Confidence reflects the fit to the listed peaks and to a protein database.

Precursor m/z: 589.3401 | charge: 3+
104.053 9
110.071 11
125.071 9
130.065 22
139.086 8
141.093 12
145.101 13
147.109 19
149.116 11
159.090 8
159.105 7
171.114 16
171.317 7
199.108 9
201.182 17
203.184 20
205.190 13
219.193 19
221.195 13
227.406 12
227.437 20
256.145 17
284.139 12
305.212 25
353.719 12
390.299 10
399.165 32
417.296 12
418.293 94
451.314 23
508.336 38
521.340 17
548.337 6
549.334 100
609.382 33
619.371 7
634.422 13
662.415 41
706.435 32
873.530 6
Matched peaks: 104.053 is imm. M | 159.090 is imm. W | 284.139 is int(PW) | 305.212 is whole tag | 353.719 is y4++ | 390.299 is a1+ | 399.165 is int(PWD) | 418.293 is b1+ | 451.314 is y1+ | 508.336 is y2+ | 521.340 is a2+ | 549.334 is b2+ | 609.382 is y3+ | 634.422 is a3+ | 662.415 is b3+ | 706.435 is y4+
Top candidate: [iTRAQ8plex]-IMLPWDPTGK[iTRAQ8plex] (0.99)
Mods: an iTRAQ 8-plex tag on the N-terminus and an iTRAQ 8-plex tag on K10
Elemental formula: C68[13C]14H132N18[15N]2O20S
Calculated mass: 1765.0058 Da
Error: -4.1 ppm
Bond coverage: 7 of 9
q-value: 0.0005
Measured neutral mass: 1764.998 Da
Order taken from the database: P4-D6

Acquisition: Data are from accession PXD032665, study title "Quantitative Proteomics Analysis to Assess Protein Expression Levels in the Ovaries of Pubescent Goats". This sample is of Capra hircus origin. Experimental condition: strain: Anhui white goat; material: ovary; itraq mix: prepubertal and pubertal ovaries. The peptides come from proteins digested with trypsin. Analysis was carried out on Q Exactive HF.